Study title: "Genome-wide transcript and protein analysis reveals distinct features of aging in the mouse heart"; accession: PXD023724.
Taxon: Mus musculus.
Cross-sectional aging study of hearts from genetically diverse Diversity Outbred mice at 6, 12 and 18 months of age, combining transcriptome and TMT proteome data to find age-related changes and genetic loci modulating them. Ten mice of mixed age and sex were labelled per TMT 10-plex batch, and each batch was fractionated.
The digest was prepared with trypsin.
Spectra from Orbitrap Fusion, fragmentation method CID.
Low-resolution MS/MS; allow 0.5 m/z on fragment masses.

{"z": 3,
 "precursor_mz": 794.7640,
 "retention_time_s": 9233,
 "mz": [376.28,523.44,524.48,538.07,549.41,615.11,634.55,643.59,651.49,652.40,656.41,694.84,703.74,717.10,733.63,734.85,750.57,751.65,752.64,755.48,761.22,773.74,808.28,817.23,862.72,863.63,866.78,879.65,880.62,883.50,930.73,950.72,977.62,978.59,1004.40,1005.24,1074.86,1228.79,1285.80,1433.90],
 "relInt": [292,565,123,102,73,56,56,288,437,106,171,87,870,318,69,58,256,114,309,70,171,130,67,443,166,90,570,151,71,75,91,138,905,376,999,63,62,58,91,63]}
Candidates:
1) (tmt)-SVFGLEDPPGGFAEVQFK(tmt) [confident, 99%]
Modifications: a TMT 6/10/11-plex tag on the N-terminus and a TMT 6/10/11-plex tag on K18
Theoretical neutral mass: 2381.2673 Da
Precursor error: +1.2 ppm
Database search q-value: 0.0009
Protein: Acyl-Coenzyme A dehydrogenase family, member 12 (Acad12, D3Z7X0)
Taxon: Mus musculus
Observed mass: 2381.270 Da
Peptide ends: one end was not made by the enzyme
Assigned peaks:
ion	m/z
y1	376.28
y2	523.44
y2 iso1	524.48
b8++	538.07
y7++	549.41
b10++	615.11
b11++	643.59
y3	651.49
y3 iso1	652.40
y11++	703.74
b12++	717.10
y4	750.57
y4 iso1	751.65
b13++	752.64
y12++	761.22
b14-H2O++	808.28
b14++	817.23
b6	862.72
b6 iso1	863.63
b15++	866.78
y5	879.65
y5 iso1	880.62
b16++	930.73
y6	950.72
b7	977.62
b7 iso1	978.59
b17++	1004.40
b8	1074.86
b10	1228.79
b11	1285.80